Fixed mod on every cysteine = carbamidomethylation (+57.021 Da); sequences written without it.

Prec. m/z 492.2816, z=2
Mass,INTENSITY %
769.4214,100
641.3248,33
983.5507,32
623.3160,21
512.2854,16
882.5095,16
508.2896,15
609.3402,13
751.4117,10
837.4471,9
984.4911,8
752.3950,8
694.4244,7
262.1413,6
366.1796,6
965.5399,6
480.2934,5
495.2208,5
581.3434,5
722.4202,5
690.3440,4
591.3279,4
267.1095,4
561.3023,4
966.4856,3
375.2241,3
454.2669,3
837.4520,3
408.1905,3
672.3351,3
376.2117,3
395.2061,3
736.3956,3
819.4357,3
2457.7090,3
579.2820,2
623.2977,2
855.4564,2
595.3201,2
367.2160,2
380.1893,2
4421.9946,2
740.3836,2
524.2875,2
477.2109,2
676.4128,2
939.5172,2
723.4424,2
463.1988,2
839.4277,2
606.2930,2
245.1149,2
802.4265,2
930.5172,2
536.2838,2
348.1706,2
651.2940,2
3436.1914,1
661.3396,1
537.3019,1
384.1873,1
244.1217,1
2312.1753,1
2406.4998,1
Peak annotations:
262.1413: y2
375.2241: y3
512.2854: y4
641.3248: y5
769.4214: y6
882.5095: y7
609.3402: b5
722.4202: b6
837.4471: b7
245.1149: y2-NH3
623.3160: y5-H2O
751.4117: y6-H2O
752.3950: y6-NH3
376.2117: y6-H2O 2+
454.2669: b4-H2O
591.3279: b5-H2O
819.4357: b7-H2O
581.3434: a5
694.4244: a6
983.5507: p
267.1095: int(EH)
366.1796: int(HID)
395.2061: int(KEH)
495.2208: int(EHID)
508.2896: int(IKEH)
Peptide call: TIKEHIDK
Probability: 65%
Alternatives: TIKEHLDK [35%]
Mass alone cannot separate the I and L versions.

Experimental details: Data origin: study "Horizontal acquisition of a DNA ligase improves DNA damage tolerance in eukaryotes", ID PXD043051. Biological source: Adineta vaga. Sample details: material: whole animal soluble protein extract. Protease for the digest: trypsin. Acquired on timsTOF Pro.